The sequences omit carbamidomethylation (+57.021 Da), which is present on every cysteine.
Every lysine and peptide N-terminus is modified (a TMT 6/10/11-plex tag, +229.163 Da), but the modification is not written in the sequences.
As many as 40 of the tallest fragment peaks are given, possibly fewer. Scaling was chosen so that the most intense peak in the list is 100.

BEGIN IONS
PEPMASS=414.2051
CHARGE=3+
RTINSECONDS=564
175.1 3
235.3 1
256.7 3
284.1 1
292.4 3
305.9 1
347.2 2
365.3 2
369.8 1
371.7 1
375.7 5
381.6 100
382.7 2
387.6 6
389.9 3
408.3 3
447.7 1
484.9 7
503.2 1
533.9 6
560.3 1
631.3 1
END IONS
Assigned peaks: 175.1 -> y1+, 256.7 -> b3-H3PO4++, 292.4 -> b4-H3PO4++, 381.6 -> parent-H3PO4+++, 408.3 -> parent-H2O+++, 484.9 -> b9-H3PO4++, 503.2 -> y5+, 533.9 -> b9++, 560.3 -> y6+, 631.3 -> y7+
ID: RGS(ph)AGGVGDR
P(correct): 99%
Monoisotopic mass: 1239.5924 Da | Precursor mass error: +0.9 ppm | Share of listed intensity explained: 82% | Bond coverage: 4 of 9 | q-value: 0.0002 | Source protein: Protein TMED8 (Tmed8, Q3UHI4) | Protein positions: 19-28 | Species: Mus musculus | Order not shown by the fragments: R1-S3, G6-D9

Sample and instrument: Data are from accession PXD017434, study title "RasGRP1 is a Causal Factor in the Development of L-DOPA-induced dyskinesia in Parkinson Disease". The origin of the sample is Mus musculus. Recorded for this sample: material: striatum; treatment: L-DOPA; extract: phosphopeptide enrichment (Fe-NTA). The digestion used trypsin. Mass spectrometer: Orbitrap Fusion. Fragmentation method: CID. Fragment tolerance: 0.5 m/z.